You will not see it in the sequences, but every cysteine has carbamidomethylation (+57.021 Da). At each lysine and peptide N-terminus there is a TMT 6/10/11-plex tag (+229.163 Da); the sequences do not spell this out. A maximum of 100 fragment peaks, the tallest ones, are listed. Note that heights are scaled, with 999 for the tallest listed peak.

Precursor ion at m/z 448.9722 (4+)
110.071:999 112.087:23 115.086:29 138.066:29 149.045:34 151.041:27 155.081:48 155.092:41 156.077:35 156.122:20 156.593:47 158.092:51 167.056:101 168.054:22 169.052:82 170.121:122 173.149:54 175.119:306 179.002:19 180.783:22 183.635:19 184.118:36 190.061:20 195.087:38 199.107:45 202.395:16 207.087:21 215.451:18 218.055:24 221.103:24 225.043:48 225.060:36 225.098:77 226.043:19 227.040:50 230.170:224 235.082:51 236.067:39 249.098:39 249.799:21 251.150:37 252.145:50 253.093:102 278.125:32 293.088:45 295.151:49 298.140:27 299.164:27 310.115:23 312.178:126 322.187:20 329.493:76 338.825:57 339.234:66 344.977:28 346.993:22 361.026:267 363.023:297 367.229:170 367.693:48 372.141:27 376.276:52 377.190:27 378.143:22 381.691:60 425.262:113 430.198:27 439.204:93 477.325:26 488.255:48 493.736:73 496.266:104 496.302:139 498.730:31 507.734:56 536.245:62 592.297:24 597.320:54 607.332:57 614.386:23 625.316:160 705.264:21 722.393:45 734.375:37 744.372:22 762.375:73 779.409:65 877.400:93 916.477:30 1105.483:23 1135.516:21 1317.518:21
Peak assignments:
  110.07 immonium H
  112.09 immonium R-NH3
  155.08 internal GP
  156.59 y2 2+
  158.09 y1-NH3
  175.12 y1
  184.12 b1 2+
  195.09 internal HG
  225.10 internal HD-CO
  230.17 tag ion
  251.15 internal LH
  253.09 internal HD
  295.15 y2-NH3
  298.14 internal PEA
  310.12 internal DHG
  312.18 y2
  322.19 internal ALH
  338.83 b6 3+
  339.23 a1
  367.23 b1
  381.69 b4 2+
  425.26 y3
  430.20 b5-H2O 2+
  439.20 b5 2+
  496.27 b2
  496.30 y4
  498.73 b6-H2O 2+
  507.73 b6 2+
  536.25 b7 2+
  597.32 a3
  607.33 y5-H2O
  625.32 b3
  722.39 y6
  734.38 a4
  762.38 b4
  779.41 y7
  877.40 b5
  916.48 y8
Rank 1: HEEHDHGPEALHR (very strong)
Theoretical neutral mass: 1791.8604 Da | Error: -0.4 ppm | Organism: Homo sapiens | Residues the ladder does not order: P8-E9

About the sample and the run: The sample analysed here came from Homo sapiens. Experimental condition: strain: KKU-055; material: biliary tract cancer cells; extract: whole proteome. Digestion was done with trypsin. Analysis was carried out on Q Exactive.